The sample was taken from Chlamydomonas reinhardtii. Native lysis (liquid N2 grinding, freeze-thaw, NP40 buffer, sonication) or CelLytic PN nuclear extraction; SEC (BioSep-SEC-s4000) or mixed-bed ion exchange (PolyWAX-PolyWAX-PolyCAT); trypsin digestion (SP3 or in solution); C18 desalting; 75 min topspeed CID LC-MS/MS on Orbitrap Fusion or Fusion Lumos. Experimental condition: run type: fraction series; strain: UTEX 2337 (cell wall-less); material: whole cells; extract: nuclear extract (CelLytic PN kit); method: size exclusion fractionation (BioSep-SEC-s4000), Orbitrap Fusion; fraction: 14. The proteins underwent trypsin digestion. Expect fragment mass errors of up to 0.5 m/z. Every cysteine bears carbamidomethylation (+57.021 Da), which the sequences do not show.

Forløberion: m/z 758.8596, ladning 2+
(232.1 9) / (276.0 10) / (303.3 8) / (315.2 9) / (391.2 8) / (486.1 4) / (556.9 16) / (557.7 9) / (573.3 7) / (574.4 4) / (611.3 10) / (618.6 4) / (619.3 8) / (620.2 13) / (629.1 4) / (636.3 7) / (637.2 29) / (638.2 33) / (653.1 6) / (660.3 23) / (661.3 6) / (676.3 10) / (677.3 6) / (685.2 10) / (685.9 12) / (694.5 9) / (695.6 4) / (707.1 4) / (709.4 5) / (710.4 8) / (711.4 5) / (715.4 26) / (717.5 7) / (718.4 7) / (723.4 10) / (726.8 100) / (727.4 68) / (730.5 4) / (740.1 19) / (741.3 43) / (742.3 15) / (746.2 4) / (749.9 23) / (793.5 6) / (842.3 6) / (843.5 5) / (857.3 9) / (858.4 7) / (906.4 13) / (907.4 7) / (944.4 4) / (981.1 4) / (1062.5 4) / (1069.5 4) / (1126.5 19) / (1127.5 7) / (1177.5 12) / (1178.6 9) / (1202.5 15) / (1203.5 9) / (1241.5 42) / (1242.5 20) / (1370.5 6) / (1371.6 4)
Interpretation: FKDGYM(ox)VSSGNPAK
Posterior probability: 0.99
Modified residues: oxidation on M6; Chemical formula: C66H101N17O22S; Precursor mass error: +1.2 ppm; Explained intensity: 40%; Protein: 40S ribosomal protein S3 (CHLRE_02g102250v5, A0A2K3E2C7); Precursor neutral mass: 1515.705 Da; Order not fixed by the main ion series: F1-K2, M6-V7, G10-N11, P12-A13
Ion assignments: b2 276.0, y3 315.2, b3 391.2, y5 486.1, y6 573.3, b5 611.3, y7 660.3, y7 isotope 661.3, y13-H2O++ 676.3, b6-H2O 740.1, b6-NH3 741.3, prec-H2O++ 749.9, b7 857.3, b7 isotope 858.4, y9 906.4, y9 isotope 907.4, b8 944.4, y10 1069.5, y11 1126.5, y11 isotope 1127.5, b11 1202.5, b11 isotope 1203.5, y12 1241.5, y12 isotope 1242.5, b13 1370.5, b13 isotope 1371.6